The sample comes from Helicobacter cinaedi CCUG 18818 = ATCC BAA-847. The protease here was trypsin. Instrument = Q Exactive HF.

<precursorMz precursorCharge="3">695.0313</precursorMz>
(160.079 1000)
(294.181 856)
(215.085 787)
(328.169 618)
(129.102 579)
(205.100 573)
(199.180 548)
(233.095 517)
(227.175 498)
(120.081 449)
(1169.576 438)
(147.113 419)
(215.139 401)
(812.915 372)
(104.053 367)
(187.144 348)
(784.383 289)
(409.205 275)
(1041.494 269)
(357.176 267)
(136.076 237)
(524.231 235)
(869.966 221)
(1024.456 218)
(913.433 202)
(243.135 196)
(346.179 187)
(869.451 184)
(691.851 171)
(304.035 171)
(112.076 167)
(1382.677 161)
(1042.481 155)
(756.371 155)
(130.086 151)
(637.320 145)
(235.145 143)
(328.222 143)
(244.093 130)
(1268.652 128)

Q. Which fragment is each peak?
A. 147.11 -> y(1) | 294.18 -> y(2) | 409.21 -> y(3) | 524.23 -> y(4) | 637.32 -> y(5) | 784.38 -> y(6) | 913.43 -> y(7) | 1041.49 -> y(8) | 1169.58 -> y(9) | 1268.65 -> y(10) | 1382.68 -> y(11) | 691.85 -> y(11)²⁺ | 756.37 -> y(12)²⁺ | 812.92 -> y(13)²⁺ | 869.45 -> y(14)²⁺ | 233.10 -> b(2) | 346.18 -> b(3) | 129.10 -> y(1)-H2O | 130.09 -> y(1)-NH3 | 1024.46 -> y(8)-NH3 | 215.09 -> b(2)-H2O | 328.17 -> b(3)-H2O | 205.10 -> a(2) | 187.14 -> internal-TL-CO | 199.18 -> internal-LI-CO | 215.14 -> internal-TL | 227.18 -> internal-LI | 243.14 -> internal-LE | 244.09 -> internal-EN | 328.22 -> internal-TLI | 357.18 -> internal-LEN | 104.05 -> imm. M | 120.08 -> imm. F

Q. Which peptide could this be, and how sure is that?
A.
#1 MTLILENVKQEFLDDFK	99%

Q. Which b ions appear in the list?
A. b2 and b3.

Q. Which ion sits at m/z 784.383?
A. The signal at m/z 784.383 corresponds to y(6), namely the last 6 residues (FLDDFK), charge 1+.